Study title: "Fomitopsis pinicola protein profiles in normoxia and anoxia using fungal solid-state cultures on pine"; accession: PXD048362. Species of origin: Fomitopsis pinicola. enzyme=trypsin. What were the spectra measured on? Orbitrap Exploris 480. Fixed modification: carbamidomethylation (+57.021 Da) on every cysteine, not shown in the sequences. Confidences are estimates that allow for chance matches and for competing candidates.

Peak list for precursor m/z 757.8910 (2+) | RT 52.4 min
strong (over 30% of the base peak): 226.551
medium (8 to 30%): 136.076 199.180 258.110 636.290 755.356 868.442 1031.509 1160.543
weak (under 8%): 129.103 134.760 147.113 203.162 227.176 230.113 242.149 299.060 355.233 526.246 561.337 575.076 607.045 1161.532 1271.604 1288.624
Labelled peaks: 129.103 -> y1-H2O, 136.076 -> Imm-Y, 147.113 -> y1, 199.180 -> a2, 227.176 -> b2, 230.113 -> internal TQ, 242.149 -> internal LQ, 258.110 -> internal QE, 355.233 -> b3, 526.246 -> y4, 636.290 -> y5-H2O, 755.356 -> y6, 868.442 -> y7, 1031.509 -> y8, 1160.543 -> y9, 1288.624 -> y10
ID: ILQEYITQESYK
How sure: 0.99
Also possible: -
Mods: none | Elemental formula: C69H107N15O23 | Backbone bonds with an ion: 7 of 11 | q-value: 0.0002 | Neutral mass: 1513.767 Da | Order taken from the database: T7-Q8, E9-Y11